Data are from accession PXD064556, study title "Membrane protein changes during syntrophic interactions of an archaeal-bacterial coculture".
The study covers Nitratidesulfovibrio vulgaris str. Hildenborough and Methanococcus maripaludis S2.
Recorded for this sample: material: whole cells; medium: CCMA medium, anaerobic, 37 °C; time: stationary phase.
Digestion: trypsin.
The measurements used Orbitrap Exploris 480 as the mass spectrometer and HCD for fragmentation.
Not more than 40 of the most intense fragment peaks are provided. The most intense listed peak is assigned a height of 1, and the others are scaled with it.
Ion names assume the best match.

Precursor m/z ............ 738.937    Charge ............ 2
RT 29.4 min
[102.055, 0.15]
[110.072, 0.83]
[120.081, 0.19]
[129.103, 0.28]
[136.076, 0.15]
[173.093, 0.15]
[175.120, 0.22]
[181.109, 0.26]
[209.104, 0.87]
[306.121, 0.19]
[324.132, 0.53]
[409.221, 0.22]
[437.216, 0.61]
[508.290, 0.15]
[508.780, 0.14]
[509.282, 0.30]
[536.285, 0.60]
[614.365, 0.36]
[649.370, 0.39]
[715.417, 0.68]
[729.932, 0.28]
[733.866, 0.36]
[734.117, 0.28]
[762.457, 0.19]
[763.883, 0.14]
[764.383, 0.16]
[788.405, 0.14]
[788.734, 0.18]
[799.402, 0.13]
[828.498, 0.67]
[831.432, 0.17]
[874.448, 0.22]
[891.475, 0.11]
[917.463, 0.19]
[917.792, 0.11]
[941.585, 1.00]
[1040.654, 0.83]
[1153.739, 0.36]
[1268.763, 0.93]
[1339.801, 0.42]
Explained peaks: y9 at 941.585 | y12 at 1268.763 | b2 at 209.104 | y10 at 1040.654 | immonium H at 110.072 | y7 at 715.417 | y8 at 828.498 | b4 at 437.216 | b5 at 536.285 | b3 at 324.132 | y13 at 1339.801 | b6 at 649.370 | y6 at 614.365 | y11 at 1153.739 | precursor-18^2+ at 729.932 | a2 at 181.109 | y1 at 175.120 | a4 at 409.221 | b3-18 at 306.121 | b7 at 762.457 | int. TA at 173.093 | a5 at 508.290
Candidate sequences:
#1 HADIVLITGPLTAR 99%
Mods: none | Elemental formula: C66H113N19O19 | Calculated monoisotopic mass: 1475.8460 Da | Explained intensity: 76% | Protein: Hydrogenase, CooL subunit, putative (DVU_2288, Q729R1) | Protein's organism: Nitratidesulfovibrio vulgaris | Observed mass: 1475.859 Da | Order taken from the database: G9-A13